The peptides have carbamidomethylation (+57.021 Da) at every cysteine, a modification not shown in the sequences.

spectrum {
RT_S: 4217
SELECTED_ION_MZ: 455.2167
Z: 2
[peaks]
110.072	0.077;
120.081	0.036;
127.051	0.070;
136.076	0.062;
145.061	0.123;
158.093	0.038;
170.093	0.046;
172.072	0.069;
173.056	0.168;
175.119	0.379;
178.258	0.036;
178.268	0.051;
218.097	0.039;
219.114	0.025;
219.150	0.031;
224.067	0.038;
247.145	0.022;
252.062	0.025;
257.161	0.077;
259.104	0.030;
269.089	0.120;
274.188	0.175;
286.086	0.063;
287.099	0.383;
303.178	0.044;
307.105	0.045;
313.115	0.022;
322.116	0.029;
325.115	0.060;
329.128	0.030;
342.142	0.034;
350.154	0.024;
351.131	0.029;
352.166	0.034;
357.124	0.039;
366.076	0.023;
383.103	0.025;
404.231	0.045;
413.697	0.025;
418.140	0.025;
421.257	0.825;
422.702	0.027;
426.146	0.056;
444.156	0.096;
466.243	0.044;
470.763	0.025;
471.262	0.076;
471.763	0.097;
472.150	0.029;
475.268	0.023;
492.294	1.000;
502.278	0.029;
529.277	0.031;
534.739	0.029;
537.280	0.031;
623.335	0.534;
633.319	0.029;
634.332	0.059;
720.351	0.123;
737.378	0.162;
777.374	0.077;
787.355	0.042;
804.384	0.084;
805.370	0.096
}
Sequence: DGNMAFVR
Certainty: 0.99
Could also be: nothing close
PTMs: none
Molecular formula: C38H60N12O12S
Calculated monoisotopic mass: 908.4174 Da
Mass error: +1.5 ppm
Cleavages seen: 6 of 7
Neutral mass: 908.419 Da
Order not shown by the fragments: D1-G2
Annotation: 120.081 [F immonium], 145.061 [a2], 158.093 [y1-NH3], 172.072 [GN internal], 173.056 [b2], 175.119 [y1], 219.114 [AF internal], 219.150 [FV-CO internal], 247.145 [FV internal], 257.161 [y2-NH3], 259.104 [a3], 269.089 [b3-H2O], 274.188 [y2], 287.099 [b3], 350.154 [MAF internal], 404.231 [y3-NH3], 418.140 [b4], 421.257 [y3], 472.150 [b5-NH3], 475.268 [y4-NH3], 492.294 [y4], 623.335 [y5], 720.351 [y6-NH3], 737.378 [y6], 777.374 [y7-NH3]

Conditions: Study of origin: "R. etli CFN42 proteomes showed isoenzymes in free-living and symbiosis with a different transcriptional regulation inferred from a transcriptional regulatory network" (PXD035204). Derived from Rhizobium etli CFN 42. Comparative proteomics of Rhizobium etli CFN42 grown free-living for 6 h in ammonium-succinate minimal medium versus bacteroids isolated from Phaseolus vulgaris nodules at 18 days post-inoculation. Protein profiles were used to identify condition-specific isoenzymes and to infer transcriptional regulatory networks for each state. Sample details: strain: CFN42; material: free-living cells; setting: free-living culture; time: 6 h growth; medium: minimal medium with ammonium chloride and succinate. Proteolysis was carried out with trypsin. Measured on LTQ (HCD).